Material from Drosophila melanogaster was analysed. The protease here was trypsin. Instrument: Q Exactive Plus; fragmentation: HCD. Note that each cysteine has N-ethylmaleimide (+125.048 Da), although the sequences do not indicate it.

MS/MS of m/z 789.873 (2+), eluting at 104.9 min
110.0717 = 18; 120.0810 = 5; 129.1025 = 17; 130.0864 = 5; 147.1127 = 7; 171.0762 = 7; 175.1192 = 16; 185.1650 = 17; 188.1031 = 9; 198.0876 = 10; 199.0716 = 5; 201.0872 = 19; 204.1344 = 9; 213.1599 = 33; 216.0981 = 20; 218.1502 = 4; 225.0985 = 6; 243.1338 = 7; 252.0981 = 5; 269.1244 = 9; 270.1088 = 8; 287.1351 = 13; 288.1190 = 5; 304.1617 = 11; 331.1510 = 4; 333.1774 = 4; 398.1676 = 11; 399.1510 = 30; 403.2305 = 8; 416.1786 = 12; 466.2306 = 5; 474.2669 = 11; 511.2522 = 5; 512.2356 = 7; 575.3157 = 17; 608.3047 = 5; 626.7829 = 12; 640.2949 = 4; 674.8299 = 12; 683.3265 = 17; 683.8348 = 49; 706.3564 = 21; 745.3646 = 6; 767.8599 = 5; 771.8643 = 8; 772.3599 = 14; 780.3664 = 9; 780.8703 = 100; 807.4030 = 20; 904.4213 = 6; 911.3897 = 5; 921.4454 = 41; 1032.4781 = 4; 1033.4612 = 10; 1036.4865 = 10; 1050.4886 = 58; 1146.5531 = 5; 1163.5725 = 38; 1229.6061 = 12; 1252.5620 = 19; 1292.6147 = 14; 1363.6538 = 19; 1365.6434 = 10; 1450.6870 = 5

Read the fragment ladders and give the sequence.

From precursor m/z 789.873 and charge 2+, the neutral mass comes to 1577.731 Da.

y series, reading in from the C-terminus, initial value water plus a proton (19.018):
y1 175.1192: +156.1014 = R
y2 304.1617: +129.0425 = E
y3 403.2305: +99.0688 = V
y4 474.2669: +71.0364 = A
y5 575.3157: +101.0488 = T
y6 706.3564: +131.0407 = M
y7 807.4030: +101.0466 = T
y8 921.4454: +114.0424 = N
y9 1050.4886: +129.0432 = E
y10 1163.5725: +113.0839 = L/I
y11 1292.6147: +129.0422 = E
y12 1363.6538: +71.0391 = A
y13 1450.6870: +87.0332 = S
Final y -> MH+: 128.05 = Q

b ladder from the N-terminus, baseline proton = 1.007:
b2 216.0981: +215.0908 = a mass that would fit N + T, or Q + S
b3 287.1351: +71.0370 = A
b4 416.1786: +129.0435 = E

Match = QSAELENTMTAVER, mass (calc.) = 1577.736 Da. Note that the steps do not separate L from I.

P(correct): 99%
Ion assignments: 175.1192 is y1 | 188.1031 is a2 | 198.0876 is b2-H2O | 199.0716 is b2-NH3 | 201.0872 is int AE | 216.0981 is b2 | 243.1338 is int EL | 269.1244 is b3-H2O | 270.1088 is b3-NH3 | 287.1351 is b3 | 288.1190 is int SAE | 304.1617 is y2 | 398.1676 is b4-H2O | 399.1510 is b4-NH3 | 403.2305 is y3 | 416.1786 is b4 | 474.2669 is y4 | 511.2522 is b5-H2O | 512.2356 is b5-NH3 | 575.3157 is y5 | 640.2949 is b6-H2O | 706.3564 is y6 | 780.8703 is precursor-H2O²⁺ | 807.4030 is y7 | 904.4213 is y8-NH3 | 921.4454 is y8 | 1032.4781 is y9-H2O | 1033.4612 is y9-NH3 | 1050.4886 is y9 | 1146.5531 is y10-NH3 | 1163.5725 is y10 | 1292.6147 is y11 | 1363.6538 is y12 | 1450.6870 is y13
Probable second peptide in the scan: VLISEYQHFQEGK [z=2] - 147.1127 is y1 | 204.1344 is y2 | 213.1599 is b2 | 333.1774 is y3 | 608.3047 is y5 | 745.3646 is y6 | 1036.4865 is y8 | 1252.5620 is y10 | 1365.6434 is y11